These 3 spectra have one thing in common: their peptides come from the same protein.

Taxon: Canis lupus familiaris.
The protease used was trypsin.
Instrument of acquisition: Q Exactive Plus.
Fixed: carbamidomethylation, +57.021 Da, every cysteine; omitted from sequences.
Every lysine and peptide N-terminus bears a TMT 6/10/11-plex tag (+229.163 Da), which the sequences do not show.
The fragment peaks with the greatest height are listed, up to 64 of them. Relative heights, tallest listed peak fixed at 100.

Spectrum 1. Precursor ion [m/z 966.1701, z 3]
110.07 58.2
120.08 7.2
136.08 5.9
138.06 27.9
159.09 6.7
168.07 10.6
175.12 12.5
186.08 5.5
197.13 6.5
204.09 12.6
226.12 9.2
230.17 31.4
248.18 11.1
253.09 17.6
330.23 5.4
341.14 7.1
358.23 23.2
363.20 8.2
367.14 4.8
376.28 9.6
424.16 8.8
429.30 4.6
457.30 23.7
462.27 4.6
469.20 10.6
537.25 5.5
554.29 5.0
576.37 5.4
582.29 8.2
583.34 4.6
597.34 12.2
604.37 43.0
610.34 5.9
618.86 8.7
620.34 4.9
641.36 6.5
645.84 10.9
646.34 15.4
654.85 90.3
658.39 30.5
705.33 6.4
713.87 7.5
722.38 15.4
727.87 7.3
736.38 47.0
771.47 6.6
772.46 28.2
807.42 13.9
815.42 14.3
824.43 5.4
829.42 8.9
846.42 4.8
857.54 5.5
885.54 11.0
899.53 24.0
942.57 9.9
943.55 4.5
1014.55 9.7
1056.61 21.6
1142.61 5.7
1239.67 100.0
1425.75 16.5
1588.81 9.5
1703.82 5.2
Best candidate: QVFPALGNHDYWPQDQLPVVTSR [99%]
Peaks accounted for:
175.12: y1
363.20: y3
462.27: y4
658.39: y6
771.47: y7
899.53: y8
1014.55: y9
1142.61: y10
1239.67: y11
620.34: y11++
1425.75: y12
1588.81: y13
358.23: b1
457.30: b2
604.37: b3
772.46: b5
885.54: b6
942.57: b7
1056.61: b8
597.34: b9++
654.85: b10++
736.38: b11++
829.42: b12++
641.36: y6-NH3
645.84: b10-H2O++
646.34: b10-NH3++
727.87: b11-NH3++
330.23: a1
429.30: a2
576.37: a3
197.13: int PV
226.12: int PQ
253.09: int HD
341.14: int PQD
367.14: int NHD
424.16: int GNHD
469.20: int PQDQ
582.29: int PQDQL
110.07: imm(H)
120.08: imm(F)
136.08: imm(Y)
159.09: imm(W)
230.17: tag ion

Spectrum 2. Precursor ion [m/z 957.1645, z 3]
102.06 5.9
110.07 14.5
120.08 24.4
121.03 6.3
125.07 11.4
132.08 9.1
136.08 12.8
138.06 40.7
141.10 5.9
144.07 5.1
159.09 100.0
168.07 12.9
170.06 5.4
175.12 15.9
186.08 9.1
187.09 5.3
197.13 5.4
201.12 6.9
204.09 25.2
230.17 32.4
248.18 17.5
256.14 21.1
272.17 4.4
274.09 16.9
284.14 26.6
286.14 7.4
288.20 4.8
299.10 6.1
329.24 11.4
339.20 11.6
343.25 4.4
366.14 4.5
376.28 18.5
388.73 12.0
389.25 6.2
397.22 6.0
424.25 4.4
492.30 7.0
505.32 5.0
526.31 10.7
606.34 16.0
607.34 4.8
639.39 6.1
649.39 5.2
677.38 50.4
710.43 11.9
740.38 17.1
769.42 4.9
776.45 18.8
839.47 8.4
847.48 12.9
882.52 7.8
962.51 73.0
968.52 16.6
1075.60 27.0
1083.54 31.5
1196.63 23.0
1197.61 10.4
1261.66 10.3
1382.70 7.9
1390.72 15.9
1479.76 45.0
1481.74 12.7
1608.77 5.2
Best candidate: VYNAVADLWEPWLDEEALHTLR [99%]
Peaks accounted for:
175.12: y1
288.20: y2
389.25: y3
526.31: y4
639.39: y5
710.43: y6
839.47: y7
968.52: y8
1083.54: y9
1196.63: y10
1382.70: y11
1479.76: y12
740.38: y12++
329.24: b1
492.30: b2
606.34: b3
677.38: b4
776.45: b5
847.48: b6
962.51: b7
1075.60: b8
1390.72: b10
649.39: a4
256.14: int PW-CO
284.14: int PW
286.14: int VAD
397.22: int PWL
102.06: imm(E)
110.07: imm(H)
136.08: imm(Y)
159.09: imm(W)
230.17: tag ion

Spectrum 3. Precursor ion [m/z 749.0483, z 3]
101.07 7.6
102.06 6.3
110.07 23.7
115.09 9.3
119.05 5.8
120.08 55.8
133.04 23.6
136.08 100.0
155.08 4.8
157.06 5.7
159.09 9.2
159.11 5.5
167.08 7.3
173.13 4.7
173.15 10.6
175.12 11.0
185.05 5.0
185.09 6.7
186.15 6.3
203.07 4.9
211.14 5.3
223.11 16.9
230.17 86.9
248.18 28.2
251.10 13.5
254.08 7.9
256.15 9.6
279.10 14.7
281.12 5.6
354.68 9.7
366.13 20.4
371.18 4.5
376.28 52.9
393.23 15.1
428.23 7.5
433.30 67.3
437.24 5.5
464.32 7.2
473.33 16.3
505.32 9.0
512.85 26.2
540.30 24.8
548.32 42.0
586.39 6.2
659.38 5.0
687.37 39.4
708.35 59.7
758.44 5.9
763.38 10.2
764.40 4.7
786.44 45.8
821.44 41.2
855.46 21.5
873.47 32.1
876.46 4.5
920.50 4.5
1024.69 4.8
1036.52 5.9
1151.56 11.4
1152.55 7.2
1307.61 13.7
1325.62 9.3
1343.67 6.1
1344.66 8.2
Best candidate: YFFVSYDSSVICDGK [99%]
Peaks accounted for:
376.28: y1
433.30: y2
548.32: y3
708.35: y4
354.68: y4++
821.44: y5
920.50: y6
393.23: b1
540.30: b2
687.37: b3
786.44: b4
873.47: b5
1151.56: b7
1325.62: b9
855.46: b5-H2O
1307.61: b9-H2O
758.44: a4
185.05: int DS-H2O
203.07: int DS
223.11: int SY-CO
251.10: int SY
279.10: int YD
366.13: int SYD
120.08: imm(F)
133.04: imm(C(cam))
136.08: imm(Y)
230.17: tag ion

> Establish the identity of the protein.
Acid sphingomyelinase-like phosphodiesterase (SMPDL3A, A0A8C0MYI6).

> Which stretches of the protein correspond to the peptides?
QVFPALGNHDYWPQDQLPVVTSR (144-166), VYNAVADLWEPWLDEEALHTLR (167-188), YFFVSYDSSVICDGK (409-423).

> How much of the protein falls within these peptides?
60 of 453 residues (13%).